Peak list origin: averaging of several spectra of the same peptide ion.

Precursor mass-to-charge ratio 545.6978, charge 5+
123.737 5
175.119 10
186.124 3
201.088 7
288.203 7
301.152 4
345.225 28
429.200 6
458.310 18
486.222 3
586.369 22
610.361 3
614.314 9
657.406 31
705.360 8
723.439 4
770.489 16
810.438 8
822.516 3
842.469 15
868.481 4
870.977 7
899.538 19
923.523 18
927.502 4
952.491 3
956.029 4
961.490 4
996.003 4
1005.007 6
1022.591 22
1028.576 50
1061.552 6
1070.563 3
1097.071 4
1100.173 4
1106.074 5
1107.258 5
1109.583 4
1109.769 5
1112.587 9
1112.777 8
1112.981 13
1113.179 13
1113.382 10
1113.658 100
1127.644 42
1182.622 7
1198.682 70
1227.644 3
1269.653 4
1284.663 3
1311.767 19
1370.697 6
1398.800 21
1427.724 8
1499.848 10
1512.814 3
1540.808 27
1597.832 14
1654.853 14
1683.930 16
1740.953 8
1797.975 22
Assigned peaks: [(175.119, "y1"), (288.203, "y2"), (345.225, "y3"), (458.310, "y4"), (586.369, "y5"), (657.406, "y6"), (770.489, "y7"), (899.538, "y8"), (1028.576, "y9"), (1127.644, "y10"), (1198.682, "y11"), (1311.767, "y12"), (1398.800, "y13"), (1499.848, "y14"), (1683.930, "y16"), (842.469, "y16(2+)"), (1740.953, "y17"), (870.977, "y17(2+)"), (1797.975, "y18"), (956.029, "y19(2+)"), (927.502, "b9"), (1597.832, "b17"), (429.200, "internal AVEE")]
Best candidate: PVIVC(cam)STGIGGPSTSIAVEELAQLGIR
Confidence in the match: confident, 99%
Modified residues: carbamidomethylation on C5
Chemical formula: C118H202N32O39S
Monoisotopic mass: 2723.4528 Da
Bonds covered: 18 of 26
Taxon: Escherichia coli
Order taken from the database: P1-G8, P12-S13

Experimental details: The origin of the sample is Escherichia coli. Fragmentation was carried out by HCD.